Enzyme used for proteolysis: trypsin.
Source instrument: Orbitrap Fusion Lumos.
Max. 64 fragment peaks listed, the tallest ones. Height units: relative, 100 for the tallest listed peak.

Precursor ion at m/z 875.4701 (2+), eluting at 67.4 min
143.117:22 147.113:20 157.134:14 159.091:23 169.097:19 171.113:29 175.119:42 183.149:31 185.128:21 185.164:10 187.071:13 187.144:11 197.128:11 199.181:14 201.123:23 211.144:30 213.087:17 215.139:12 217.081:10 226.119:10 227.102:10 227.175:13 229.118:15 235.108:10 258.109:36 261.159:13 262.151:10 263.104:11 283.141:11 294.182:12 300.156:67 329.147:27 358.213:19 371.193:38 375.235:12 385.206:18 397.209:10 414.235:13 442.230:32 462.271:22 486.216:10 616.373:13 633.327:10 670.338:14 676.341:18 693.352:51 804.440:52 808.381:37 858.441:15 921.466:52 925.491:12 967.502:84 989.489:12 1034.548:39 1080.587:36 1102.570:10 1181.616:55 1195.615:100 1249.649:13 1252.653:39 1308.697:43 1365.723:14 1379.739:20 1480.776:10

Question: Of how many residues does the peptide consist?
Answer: 17 residues.

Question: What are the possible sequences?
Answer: {"AIVDVAFIIDSSGSISR": "98%"}

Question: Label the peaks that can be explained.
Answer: a2 (157.134), y1 (175.119), b2 (185.128), y2 (262.151), y3-17 (358.213), y3 (375.235), int. VDVA (385.206), y4 (462.271), y7 (693.352), y8 (808.381), y9 (921.466), y10 (1034.548), y11 (1181.616), y12 (1252.653)

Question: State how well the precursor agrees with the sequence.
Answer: Calc. m/z 875.4727, error -3.0 ppm.

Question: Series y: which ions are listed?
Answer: y1, y2, y3, y4, y7, y8, y9, y10, y11 and y12.

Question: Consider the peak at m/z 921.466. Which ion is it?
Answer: m/z 921.466 is assigned as y9, that is, the last 9 residues (IDSSGSISR), charge 1+.

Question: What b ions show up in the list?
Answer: b2.